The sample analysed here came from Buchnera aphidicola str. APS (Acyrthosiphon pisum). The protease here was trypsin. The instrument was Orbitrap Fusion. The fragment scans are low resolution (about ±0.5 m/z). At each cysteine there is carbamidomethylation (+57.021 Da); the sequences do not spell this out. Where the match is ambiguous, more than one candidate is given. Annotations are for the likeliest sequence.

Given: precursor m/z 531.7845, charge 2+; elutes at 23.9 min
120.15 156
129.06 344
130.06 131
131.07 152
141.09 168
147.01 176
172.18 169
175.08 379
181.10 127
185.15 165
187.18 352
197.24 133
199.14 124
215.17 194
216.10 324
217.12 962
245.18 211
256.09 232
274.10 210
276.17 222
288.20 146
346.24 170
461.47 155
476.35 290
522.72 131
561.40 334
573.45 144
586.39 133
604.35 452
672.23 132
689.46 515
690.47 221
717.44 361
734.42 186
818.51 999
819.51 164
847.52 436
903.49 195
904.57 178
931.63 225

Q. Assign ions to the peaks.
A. 175.08 (y1), 276.17 (y2), 476.35 (y4), 604.35 (y5), 717.44 (y6), 818.51 (y7), 931.63 (y8), 245.18 (b2), 346.24 (b3), 217.12 (a2), 522.72 (p-H2O++), 819.51 (y7 isotope)

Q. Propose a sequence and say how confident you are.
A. MLTLQAETR
Assignment confidence: 0.99
Also possible: none in contention

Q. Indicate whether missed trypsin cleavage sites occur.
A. Count: 0.